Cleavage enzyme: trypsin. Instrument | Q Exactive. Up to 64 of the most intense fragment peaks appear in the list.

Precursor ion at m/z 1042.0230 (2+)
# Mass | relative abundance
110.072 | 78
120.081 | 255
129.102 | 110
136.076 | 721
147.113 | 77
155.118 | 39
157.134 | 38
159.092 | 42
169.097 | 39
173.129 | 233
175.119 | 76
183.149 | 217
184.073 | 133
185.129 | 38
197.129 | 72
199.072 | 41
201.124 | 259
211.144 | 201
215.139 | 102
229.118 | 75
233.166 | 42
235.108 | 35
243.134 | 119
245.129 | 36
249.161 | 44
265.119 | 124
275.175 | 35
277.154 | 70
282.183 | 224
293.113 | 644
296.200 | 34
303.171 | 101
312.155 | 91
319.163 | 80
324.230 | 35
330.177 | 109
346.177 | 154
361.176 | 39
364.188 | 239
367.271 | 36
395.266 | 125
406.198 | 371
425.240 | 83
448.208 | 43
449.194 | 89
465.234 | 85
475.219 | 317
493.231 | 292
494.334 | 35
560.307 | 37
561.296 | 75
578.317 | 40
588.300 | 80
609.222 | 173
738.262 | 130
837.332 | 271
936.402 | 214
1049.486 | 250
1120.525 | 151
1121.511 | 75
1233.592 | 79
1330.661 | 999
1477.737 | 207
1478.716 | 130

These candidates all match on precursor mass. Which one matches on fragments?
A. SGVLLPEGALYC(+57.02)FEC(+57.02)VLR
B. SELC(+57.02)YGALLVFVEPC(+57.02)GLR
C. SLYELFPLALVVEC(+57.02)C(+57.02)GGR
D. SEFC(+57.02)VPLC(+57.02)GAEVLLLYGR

Option C: SLYELFPLALVVEC(+57.02)C(+57.02)GGR. Count the b and y ions that match: 1 for A, 1 for B, 14 for C and 1 for D.

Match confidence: 99%
Fragment matches: 175.119 (y1) | 449.194 (y4) | 609.222 (y5) | 738.262 (y6) | 837.332 (y7) | 936.402 (y8) | 1049.486 (y9) | 1120.525 (y10) | 1233.592 (y11) | 1330.661 (y12) | 1477.737 (y13) | 201.124 (b2) | 364.188 (b3) | 493.231 (b4) | 346.177 (b3-H2O) | 475.219 (b4-H2O) | 588.300 (b5-H2O) | 173.129 (a2) | 465.234 (a4) | 157.134 (int(LA-CO)) | 183.149 (int(PL-CO)) | 185.129 (int(LA)) | 211.144 (int(PL)) | 215.139 (int(EL-CO)) | 229.118 (int(VE)) | 243.134 (int(EL)) | 245.129 (int(FP)) | 249.161 (int(LY-CO)) | 265.119 (int(YE-CO)) | 277.154 (int(LY)) | 282.183 (int(PLA)) | 293.113 (int(YE)) | 395.266 (int(PLAL)) | 406.198 (int(LYE)) | 494.334 (int(PLALV)) | 120.081 (imm(F)) | 136.076 (imm(Y))